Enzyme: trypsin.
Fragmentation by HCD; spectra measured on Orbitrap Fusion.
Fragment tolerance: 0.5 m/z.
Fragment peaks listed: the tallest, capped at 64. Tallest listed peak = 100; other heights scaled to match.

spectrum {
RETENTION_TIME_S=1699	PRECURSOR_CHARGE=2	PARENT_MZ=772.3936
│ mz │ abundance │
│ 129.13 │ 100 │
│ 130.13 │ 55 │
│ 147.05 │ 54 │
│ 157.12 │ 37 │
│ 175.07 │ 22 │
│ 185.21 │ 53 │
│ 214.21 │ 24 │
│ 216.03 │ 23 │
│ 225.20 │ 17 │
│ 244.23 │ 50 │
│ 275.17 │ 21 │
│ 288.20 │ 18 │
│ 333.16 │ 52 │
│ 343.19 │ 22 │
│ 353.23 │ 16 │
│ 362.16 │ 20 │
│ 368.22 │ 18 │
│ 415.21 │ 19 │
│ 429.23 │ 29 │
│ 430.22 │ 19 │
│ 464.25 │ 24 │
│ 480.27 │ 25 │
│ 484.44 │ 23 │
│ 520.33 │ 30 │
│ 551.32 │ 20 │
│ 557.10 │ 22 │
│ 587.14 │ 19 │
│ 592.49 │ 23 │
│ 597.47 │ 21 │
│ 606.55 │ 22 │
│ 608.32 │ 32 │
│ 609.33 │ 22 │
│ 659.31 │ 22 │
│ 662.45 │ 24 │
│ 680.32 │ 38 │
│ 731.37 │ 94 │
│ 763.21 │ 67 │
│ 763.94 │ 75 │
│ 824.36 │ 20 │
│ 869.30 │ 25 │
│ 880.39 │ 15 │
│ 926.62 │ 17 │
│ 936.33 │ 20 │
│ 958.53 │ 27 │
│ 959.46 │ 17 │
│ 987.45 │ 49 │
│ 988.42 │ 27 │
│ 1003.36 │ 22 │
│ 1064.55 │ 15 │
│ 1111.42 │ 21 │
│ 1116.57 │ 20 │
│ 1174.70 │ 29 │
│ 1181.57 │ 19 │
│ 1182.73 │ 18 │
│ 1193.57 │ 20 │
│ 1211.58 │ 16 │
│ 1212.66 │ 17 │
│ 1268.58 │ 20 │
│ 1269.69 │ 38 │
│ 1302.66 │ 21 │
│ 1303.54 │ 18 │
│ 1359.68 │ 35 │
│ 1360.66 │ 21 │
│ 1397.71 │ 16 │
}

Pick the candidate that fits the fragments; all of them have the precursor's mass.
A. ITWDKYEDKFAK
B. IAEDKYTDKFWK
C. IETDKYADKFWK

Which one? B, IAEDKYTDKFWK. Ion types: b and y; matched: 4 for A, 16 for B and 10 for C.

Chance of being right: 99%
Identified fragments: y1 = 147.05; y2 = 333.16; y3 = 480.27; y4 = 608.32; y6 = 824.36; y7 = 987.45; y10 = 1359.68; y10++ = 680.32; b2 = 185.21; b4 = 429.23; b8 = 936.33; b9 = 1064.55; b10 = 1211.58; b11 = 1397.71; y1-H2O = 129.13; b10-H2O = 1193.57; a2 = 157.12; p-H2O++ = 763.21; y7 iso1 = 988.42; y10 iso1 = 1360.66